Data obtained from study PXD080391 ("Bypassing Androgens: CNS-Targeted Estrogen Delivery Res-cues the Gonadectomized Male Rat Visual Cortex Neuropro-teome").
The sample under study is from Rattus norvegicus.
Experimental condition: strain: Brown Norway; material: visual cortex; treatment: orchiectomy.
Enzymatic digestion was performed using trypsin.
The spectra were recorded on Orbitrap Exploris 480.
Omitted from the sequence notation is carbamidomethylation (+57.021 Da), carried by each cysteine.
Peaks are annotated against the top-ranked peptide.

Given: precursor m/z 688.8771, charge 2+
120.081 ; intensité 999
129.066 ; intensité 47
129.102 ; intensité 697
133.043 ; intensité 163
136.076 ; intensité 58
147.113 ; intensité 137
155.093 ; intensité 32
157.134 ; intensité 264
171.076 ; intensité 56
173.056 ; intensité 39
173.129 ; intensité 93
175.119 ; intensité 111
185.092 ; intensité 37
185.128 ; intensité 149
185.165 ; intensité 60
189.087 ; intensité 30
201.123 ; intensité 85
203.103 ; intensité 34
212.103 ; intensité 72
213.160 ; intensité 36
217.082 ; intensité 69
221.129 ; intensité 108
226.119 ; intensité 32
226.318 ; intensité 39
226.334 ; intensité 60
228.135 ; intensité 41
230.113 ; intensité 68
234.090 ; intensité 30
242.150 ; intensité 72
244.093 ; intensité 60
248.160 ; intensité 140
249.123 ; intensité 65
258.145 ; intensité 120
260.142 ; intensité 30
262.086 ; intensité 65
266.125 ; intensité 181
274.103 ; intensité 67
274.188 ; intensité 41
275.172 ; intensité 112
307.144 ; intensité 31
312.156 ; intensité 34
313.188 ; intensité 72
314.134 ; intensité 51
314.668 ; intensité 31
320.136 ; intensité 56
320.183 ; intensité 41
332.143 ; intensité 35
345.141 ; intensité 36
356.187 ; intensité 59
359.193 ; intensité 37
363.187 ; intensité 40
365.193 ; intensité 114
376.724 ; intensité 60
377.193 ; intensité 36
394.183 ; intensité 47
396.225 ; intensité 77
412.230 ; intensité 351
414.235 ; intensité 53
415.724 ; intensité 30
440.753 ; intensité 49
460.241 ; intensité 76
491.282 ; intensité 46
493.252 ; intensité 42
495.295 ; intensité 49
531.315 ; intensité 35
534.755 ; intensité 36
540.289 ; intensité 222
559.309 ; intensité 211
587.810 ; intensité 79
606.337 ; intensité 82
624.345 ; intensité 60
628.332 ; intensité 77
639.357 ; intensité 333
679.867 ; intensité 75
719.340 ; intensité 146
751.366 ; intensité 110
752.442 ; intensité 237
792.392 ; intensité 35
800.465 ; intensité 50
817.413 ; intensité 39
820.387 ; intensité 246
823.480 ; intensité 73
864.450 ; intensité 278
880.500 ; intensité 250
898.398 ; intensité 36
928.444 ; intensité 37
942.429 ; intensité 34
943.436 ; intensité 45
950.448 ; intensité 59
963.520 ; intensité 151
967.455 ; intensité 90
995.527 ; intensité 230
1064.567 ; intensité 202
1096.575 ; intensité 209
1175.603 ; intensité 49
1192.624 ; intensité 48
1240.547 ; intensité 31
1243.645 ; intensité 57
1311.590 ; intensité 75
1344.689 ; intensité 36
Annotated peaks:
y1 +K	147.11
y2 +T	248.16
y3 +D	363.19
y4 +K	491.28
y6 +EM	751.37
y7 +I	864.45
y8 +V	963.52
y9 +T	1064.57
y10 +Q	1192.62
b2 +AL	185.13
b3 +Q	313.19
b4 +T	414.24
y1-H2O	129.10
y10-NH3	1175.60
y10-H2O 2+	587.81
b4-H2O	396.23
b5-H2O	495.30
a2	157.13
p-H2O 2+	679.87
Candidate sequences: {"ALQTVIEMKDTK": "firm"}
Chemical formula: C59H105N15O20S
Monoisotopic mass: 1375.7381 Da
Mass error: +1.1 ppm
Matched intensity: 27%
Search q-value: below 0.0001
Observed mass: 1375.740 Da
Apparently also in the isolation window: KTETVCTFTDGALVQHQK (3+, m/z 688.35): y2 275.17, b3 359.19, y3 412.23, b4 460.24, y4 540.29, b5 559.31, y5 639.36, b6 719.34, y6 752.44, b7 820.39, y7 823.48, y8 880.50, b8 967.46, y9 995.53, y10 1096.58, b11 1240.55, y11 1243.65, b12 1311.59, y12 1344.69